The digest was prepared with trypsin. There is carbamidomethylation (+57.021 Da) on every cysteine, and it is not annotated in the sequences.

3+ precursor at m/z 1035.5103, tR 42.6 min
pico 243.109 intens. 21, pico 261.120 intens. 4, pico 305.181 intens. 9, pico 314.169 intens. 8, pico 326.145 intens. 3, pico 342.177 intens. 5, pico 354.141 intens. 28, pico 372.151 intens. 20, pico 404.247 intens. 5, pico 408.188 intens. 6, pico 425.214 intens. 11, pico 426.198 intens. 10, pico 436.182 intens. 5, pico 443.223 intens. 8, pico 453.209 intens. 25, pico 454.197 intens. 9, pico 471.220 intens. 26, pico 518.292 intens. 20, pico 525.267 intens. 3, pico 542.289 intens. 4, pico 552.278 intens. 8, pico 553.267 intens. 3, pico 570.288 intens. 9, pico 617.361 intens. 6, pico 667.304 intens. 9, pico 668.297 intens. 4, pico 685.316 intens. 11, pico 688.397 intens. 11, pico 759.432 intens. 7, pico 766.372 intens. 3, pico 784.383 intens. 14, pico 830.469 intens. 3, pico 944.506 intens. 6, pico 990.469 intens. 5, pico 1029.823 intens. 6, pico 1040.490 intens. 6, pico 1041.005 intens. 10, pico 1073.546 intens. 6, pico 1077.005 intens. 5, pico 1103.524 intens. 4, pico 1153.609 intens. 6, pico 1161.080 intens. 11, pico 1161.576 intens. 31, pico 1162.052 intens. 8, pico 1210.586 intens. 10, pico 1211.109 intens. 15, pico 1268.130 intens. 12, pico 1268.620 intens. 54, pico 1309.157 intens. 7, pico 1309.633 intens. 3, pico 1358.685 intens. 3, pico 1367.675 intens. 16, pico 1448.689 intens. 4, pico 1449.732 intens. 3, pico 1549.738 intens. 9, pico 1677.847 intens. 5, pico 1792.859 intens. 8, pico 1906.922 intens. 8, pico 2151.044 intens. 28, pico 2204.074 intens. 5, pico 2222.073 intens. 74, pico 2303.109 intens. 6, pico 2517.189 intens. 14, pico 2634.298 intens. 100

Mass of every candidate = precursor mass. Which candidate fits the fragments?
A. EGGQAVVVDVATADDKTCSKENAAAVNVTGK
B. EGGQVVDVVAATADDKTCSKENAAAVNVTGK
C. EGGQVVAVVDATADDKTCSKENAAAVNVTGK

EGGQVVDVVAATADDKTCSKENAAAVNVTGK, option B.

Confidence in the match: 0.99
Identified fragments: int(GGQ) (243.109); y3 (305.181); int(VVD) (314.169); int(GGQV) (342.177); b4-H2O (354.141); b4 (372.151); y4 (404.247); a5 (443.223); b5-H2O (453.209); b5-NH3 (454.197); b5 (471.220); y5 (518.292); a6 (542.289); b6-H2O (552.278); b6-NH3 (553.267); b6 (570.288); y6 (617.361); b7-H2O (667.304); b7-NH3 (668.297); b7 (685.316); y7 (688.397); y8 (759.432); b8-H2O (766.372); b8 (784.383); y9 (830.469); y10 (944.506); precursor-NH3+++ (1029.823); y20++ (1040.490); y11 (1073.546); y23++ (1161.080); y24++ (1210.586); y25++ (1268.130); y26-NH3++ (1309.157); y27-NH3++ (1358.685); y14 (1448.689); y15 (1549.738); y16 (1677.847); y17 (1792.859); y21 (2151.044); y22-H2O (2204.074); y22 (2222.073); y23-H2O (2303.109); y25-H2O (2517.189); y26 (2634.298)